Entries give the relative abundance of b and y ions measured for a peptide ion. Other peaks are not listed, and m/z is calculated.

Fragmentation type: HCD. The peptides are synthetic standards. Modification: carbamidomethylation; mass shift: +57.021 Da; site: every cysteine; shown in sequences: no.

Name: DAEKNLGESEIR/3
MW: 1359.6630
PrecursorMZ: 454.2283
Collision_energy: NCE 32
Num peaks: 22
175.119 37 y1
187.071 35 b2
252.642 6 y4++
288.203 64 y2
316.114 7 b3
336.172 2 b6++
364.682 1 b7++
417.246 22 y3
429.204 1 b8++
444.209 11 b4
504.278 100 y4
523.285 11 y9++
558.252 31 b5
587.807 7 y10++
623.325 1 y11++
633.320 39 y5
671.336 7 b6
690.342 56 y6
728.357 5 b7
803.426 11 y7
857.400 1 b8
917.469 15 y8

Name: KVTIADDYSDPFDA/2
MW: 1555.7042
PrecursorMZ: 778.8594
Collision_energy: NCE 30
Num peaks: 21
205.082 32 y2
228.171 6 b2
329.218 7 b3
352.150 10 y3
442.302 19 b4
449.203 72 y4
453.732 1 b8++
497.248 1 b9++
513.340 12 b5
554.761 5 b10++
564.230 7 y5
603.288 10 b11++
628.366 15 b6
651.262 1 y6
734.336 1 b13++
743.393 20 b7
906.457 14 b8
993.489 12 b9
1108.516 100 b10
1205.568 3 b11
1352.637 6 b12

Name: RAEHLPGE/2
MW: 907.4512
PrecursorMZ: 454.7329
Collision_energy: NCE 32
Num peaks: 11
148.060 3 y1
205.082 10 y2
228.146 1 b2
247.627 9 b4++
302.135 100 y3
304.169 6 b5++
357.188 14 b3
381.206 5 b7++
415.219 5 y4
494.247 67 b4
607.331 76 b5

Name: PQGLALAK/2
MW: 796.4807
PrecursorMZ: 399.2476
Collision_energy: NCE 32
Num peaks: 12
147.113 56 y1
218.150 64 y2
226.119 100 b2
283.140 25 b3
331.234 27 y3
396.224 24 b4
402.271 27 y4
467.261 39 b5
515.355 5 y5
572.377 88 y6
580.345 15 b6
700.435 62 y7

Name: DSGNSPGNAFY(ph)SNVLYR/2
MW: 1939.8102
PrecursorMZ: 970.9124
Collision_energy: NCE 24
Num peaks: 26
175.119 7 y1
338.182 10 y2
374.131 2 b4
451.266 16 y3
461.163 18 b5
550.335 2 y4
571.258 1 y8++
664.378 2 y5
729.280 5 b8
740.835 100 y12++
751.410 12 y6
784.351 29 y13++
800.317 7 b9
841.372 2 y14++
869.883 11 y15++
913.399 1 y16++
947.385 2 b10
994.439 15 y7
1141.508 24 y8
1190.415 1 b11
1212.545 19 y9
1326.588 5 y10
1383.609 6 y11
1480.662 30 y12
1490.558 4 b14
1567.694 1 y13

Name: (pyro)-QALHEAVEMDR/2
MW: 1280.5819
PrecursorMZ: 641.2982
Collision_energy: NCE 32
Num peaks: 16
175.119 57 y1
290.146 6 y2
421.186 19 y3
433.219 69 b4
493.722 94 y8++
550.229 29 y4
562.262 49 b5
633.299 31 b6
649.297 35 y5
720.334 98 y6
732.367 13 b7
849.377 100 y7
861.410 11 b8
986.436 14 y8
992.451 2 b9
1107.478 6 b10

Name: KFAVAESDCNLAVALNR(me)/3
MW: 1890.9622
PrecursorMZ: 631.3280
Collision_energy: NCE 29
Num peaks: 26
189.135 6 y1
276.171 2 b2
293.687 4 y5++
303.178 7 y2
347.208 3 b3
416.262 24 y3
424.711 2 b8++
446.276 16 b4
487.299 79 y4
504.726 3 b9++
517.313 8 b5
561.748 11 b10++
586.367 100 y5
618.290 22 b11++
646.356 12 b6
653.808 4 b12++
657.404 100 y6
703.343 1 b13++
733.388 4 b7
770.488 9 y7
848.415 9 b8
884.531 4 y8
1008.445 10 b9
1122.488 33 b10
1235.573 4 b11
1306.610 5 b12

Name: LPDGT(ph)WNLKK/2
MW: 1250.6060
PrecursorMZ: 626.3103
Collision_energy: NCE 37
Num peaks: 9
147.113 100 y1
211.144 28 b2
275.208 67 y2
326.171 13 b3
388.292 31 y3
502.335 31 y4
569.768 74 y9++
688.414 58 y5
864.329 14 b7